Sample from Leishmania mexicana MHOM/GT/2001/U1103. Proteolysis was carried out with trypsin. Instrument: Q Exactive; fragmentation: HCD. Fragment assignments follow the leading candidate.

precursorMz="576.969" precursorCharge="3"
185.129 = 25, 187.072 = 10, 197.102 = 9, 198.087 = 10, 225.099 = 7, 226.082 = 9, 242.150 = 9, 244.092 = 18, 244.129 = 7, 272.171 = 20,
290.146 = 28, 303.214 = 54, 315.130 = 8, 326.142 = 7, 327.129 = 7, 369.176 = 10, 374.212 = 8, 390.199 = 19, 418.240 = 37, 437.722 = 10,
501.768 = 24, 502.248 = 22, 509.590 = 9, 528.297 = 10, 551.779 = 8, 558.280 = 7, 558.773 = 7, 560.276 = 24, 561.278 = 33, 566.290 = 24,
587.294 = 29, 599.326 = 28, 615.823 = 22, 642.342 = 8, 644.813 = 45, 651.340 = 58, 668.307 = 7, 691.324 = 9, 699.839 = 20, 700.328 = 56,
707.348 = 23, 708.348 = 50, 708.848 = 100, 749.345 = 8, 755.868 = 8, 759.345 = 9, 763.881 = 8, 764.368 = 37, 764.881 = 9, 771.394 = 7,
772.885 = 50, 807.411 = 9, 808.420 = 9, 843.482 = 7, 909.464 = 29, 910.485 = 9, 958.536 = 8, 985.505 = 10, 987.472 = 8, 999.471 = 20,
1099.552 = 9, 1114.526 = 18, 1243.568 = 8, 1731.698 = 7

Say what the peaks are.
185.129 → b2
303.214 → y2
315.130 → QDA internal
418.240 → y3
501.768 → y8++
566.290 → y9++
615.823 → y10++
642.342 → y11-H2O++
651.340 → y11++
708.848 → y12++
763.881 → y13-H2O++
764.368 → y13-NH3++
771.394 → y6-H2O
772.885 → y13++
985.505 → y8-NH3

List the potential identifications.
ALQDAVEGREIEDRK
Assignment confidence: almost certain

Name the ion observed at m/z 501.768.
The identity of the m/z 501.768 peak is y8++: the last 8 residues (GREIEDRK), charge 2+.

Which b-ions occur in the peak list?
b2.

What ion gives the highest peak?
m/z 708.848 is identified as y12++, representing the last 12 residues (DAVEGREIEDRK), charge 2+.